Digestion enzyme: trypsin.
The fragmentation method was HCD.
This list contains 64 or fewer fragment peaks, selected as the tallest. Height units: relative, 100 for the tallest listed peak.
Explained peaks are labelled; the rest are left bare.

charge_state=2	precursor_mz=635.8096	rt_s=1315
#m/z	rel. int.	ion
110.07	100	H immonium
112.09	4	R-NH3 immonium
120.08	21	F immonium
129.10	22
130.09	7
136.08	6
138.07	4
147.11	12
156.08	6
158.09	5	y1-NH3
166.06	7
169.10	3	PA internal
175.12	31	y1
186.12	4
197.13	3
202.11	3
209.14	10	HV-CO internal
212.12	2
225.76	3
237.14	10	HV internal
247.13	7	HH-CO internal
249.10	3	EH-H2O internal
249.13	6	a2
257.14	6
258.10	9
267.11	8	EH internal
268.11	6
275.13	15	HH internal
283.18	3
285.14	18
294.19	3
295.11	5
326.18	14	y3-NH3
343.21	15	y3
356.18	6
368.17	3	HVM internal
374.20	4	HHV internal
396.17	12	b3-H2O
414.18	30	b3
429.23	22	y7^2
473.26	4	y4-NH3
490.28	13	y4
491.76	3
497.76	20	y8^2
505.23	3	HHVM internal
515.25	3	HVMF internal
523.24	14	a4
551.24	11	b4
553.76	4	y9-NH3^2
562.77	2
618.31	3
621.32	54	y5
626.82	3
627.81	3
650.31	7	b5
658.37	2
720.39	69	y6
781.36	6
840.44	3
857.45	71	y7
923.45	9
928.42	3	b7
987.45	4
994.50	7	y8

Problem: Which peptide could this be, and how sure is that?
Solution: FEHHVMFPAR, 99%

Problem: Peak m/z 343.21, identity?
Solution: m/z 343.21 is y3: the last 3 residues (PAR), charge 1+.

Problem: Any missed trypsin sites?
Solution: None.